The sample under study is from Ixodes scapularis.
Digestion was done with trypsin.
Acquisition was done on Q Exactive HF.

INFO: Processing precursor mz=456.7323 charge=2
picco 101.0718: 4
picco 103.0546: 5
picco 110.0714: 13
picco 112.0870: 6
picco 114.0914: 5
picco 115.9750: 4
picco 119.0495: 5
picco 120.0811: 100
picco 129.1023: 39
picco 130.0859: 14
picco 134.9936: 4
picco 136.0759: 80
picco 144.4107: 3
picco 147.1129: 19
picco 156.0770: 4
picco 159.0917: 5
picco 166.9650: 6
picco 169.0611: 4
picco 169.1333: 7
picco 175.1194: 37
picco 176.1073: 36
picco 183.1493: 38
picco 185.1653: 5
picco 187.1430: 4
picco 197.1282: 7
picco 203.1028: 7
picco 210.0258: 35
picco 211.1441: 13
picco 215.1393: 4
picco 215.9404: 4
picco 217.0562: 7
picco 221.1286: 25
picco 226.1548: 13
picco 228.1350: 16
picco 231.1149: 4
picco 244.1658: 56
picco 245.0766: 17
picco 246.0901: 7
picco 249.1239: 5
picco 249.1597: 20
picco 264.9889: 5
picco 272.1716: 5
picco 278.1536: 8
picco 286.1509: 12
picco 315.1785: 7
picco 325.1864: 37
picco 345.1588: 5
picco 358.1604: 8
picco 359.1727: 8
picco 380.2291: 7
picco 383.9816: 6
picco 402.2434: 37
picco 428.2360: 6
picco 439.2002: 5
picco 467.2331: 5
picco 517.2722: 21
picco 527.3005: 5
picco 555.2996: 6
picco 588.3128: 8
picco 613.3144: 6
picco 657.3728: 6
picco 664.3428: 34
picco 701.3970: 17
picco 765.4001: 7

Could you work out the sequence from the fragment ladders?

Precursor neutral mass is 911.450 Da (m/z 456.7323, charge state 2+).

y ions, from the C-terminus, starting at water plus a proton (19.018):
y1 175.1194: +156.1016 = R
y3 402.2434: +227.1240 = a gap that could be A + R, or L/I + N, or Q + V
y4 517.2722: +115.0288 = D
y5 664.3428: +147.0706 = F
y6 765.4001: +101.0573 = T
The gap from the last y ion to the whole peptide (MH+) is 147.06, which corresponds to F

That gives FTFD(227.1240 Da)R; these steps do not settle the rest.

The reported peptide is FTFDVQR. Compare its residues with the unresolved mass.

VQ weighs 227.127, for the gap of 227.1240.
Its calculated mass is 911.450 Da, and the precursor gives 911.450.

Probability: 95%
Ions assigned: 175.12: y1 | 402.24: y3 | 517.27: y4 | 664.34: y5 | 765.40: y6 | 249.12: b2 | 286.15: y2-NH3 | 231.11: b2-H2O | 221.13: a2 | 101.07: immonium Q | 112.09: immonium R-NH3 | 120.08: immonium F